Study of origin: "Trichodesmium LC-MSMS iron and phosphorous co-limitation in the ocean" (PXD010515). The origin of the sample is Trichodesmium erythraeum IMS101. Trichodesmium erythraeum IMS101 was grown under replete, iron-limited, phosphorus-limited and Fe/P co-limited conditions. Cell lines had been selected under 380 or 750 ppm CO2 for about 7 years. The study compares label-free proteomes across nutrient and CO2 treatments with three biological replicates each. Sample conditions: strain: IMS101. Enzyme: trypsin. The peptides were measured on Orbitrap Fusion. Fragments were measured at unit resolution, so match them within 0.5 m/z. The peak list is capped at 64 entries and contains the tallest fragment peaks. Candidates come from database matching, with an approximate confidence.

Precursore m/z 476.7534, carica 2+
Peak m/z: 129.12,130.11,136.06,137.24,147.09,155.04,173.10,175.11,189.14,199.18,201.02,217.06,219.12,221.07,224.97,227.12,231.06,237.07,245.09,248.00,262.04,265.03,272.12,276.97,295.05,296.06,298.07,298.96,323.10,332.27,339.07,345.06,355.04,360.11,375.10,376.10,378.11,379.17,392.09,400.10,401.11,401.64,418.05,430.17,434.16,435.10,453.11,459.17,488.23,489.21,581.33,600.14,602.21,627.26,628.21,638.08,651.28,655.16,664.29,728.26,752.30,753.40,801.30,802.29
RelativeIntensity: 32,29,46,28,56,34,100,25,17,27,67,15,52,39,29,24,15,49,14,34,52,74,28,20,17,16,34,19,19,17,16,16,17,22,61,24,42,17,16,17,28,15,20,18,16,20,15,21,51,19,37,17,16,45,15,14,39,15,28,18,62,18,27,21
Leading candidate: AETYLLDK - 0.99
PTMs: none; Formula: C43H69N9O15; Calculated mass: 951.4913 Da; Mass error: +1.0 ppm; Explained intensity: 32%; Bonds covered: 6 of 7; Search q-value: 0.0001; Source protein: Peptide chain release factor 1 (prfA, Q110D7); Organism: Trichodesmium erythraeum
Assigned peaks:
y1+ 147.09
y2+ 262.04
y3+ 375.10
y4+ 488.23
y5+ 651.28
y6+ 752.30
b2+ 201.02
y1-H2O+ 129.12
a2+ 173.10
immonium Y 136.06
y4+ isotope 489.21
y6+ isotope 753.40